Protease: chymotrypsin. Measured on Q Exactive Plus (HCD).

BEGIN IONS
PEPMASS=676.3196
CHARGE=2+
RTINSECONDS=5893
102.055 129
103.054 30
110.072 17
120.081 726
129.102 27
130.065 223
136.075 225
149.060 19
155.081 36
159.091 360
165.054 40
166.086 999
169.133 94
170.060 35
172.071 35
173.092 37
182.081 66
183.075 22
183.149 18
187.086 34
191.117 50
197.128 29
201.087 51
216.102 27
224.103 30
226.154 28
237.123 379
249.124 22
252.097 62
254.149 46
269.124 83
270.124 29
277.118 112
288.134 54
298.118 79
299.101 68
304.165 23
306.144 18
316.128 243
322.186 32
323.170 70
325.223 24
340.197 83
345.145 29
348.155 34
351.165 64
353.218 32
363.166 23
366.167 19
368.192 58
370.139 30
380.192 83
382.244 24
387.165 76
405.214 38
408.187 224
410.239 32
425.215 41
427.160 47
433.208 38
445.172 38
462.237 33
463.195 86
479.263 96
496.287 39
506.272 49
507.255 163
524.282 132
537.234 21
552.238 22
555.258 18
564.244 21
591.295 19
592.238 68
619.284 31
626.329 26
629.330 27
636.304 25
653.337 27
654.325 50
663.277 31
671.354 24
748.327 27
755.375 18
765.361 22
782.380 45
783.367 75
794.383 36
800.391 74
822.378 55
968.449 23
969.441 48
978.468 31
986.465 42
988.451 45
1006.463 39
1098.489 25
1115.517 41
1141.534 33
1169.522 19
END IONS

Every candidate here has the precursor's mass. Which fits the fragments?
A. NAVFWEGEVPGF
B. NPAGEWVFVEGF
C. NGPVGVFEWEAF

Candidate C: NGPVGVFEWEAF.

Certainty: near certain
Peak assignments:
102.055 → immonium E
120.081 → immonium F
155.081 → int GP
159.091 → immonium W
166.086 → y1
169.133 → int PV-CO
172.071 → b2
173.092 → int EA-CO
183.075 → int EA-H2O
197.128 → int PV
201.087 → int EA
237.123 → y2
249.124 → int FE-CO
252.097 → b3-NH3
254.149 → int GPV
269.124 → b3
277.118 → int FE
288.134 → int EW-CO
298.118 → int EW-H2O
304.165 → int GVF
316.128 → int EW
340.197 → a4
348.155 → y3-H2O
351.165 → b4-NH3
353.218 → int PVGV
366.167 → y3
368.192 → b4
387.165 → int WEA
408.187 → b5-NH3
425.215 → b5
427.160 → int EWE-H2O
433.208 → int GVFE
445.172 → int EWE
463.195 → int FEW
496.287 → a6
506.272 → b6-H2O
507.255 → b6-NH3
524.282 → b6
552.238 → y4
592.238 → int FEWE
629.330 → int PVGVFE
653.337 → b7-H2O
654.325 → b7-NH3
663.277 → y5-H2O
671.354 → b7
782.380 → b8-H2O
783.367 → b8-NH3
800.391 → b8
969.441 → b9-NH3
986.465 → b9
1098.489 → b10-NH3
1115.517 → b10
1169.522 → b11-NH3